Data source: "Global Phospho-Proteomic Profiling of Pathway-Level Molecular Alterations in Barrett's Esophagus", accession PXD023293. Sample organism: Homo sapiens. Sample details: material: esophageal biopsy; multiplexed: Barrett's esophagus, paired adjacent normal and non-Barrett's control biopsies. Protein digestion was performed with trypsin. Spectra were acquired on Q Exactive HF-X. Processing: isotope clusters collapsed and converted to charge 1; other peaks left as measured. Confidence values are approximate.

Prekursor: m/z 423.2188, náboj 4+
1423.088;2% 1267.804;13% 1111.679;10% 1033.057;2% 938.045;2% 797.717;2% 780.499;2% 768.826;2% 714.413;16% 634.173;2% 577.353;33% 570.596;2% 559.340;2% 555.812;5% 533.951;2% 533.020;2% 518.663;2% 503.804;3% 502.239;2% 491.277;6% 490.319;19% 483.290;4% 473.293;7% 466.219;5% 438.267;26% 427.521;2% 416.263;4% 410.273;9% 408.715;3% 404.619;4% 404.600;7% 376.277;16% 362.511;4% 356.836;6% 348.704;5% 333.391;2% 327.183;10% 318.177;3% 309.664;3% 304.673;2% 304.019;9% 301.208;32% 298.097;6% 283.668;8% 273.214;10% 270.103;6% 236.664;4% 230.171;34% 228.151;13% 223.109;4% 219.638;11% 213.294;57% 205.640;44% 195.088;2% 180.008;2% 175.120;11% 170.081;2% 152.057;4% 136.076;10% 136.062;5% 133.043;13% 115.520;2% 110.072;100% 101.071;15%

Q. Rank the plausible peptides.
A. {"[TMT6plex]-AHQSYC[Carbamidomethyl]HSNK[TMT6plex]": "99%"}

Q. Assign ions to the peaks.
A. imm(H) (110.072), intact tag (230.171), y3 (577.353), b1 (301.208), b2 (438.267), y2 (490.319), y4 (714.413), y1 (376.277), imm(Q) (101.071), imm(C(cam)) (133.043), b2^2 (219.638), a1 (273.214), b4^2 (327.183), imm(Y) (136.076), a2 (410.273), b3^2 (283.668), y2-NH3 (473.293), internal-C[Carbamidomethyl]H-CO (270.103), internal-C[Carbamidomethyl]H (298.097), y4-H2O^2 (348.704), b4-H2O^2 (318.177), b5^2 (408.715), y3-H2O (559.340)

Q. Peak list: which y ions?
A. y1, y2, y3 and y4.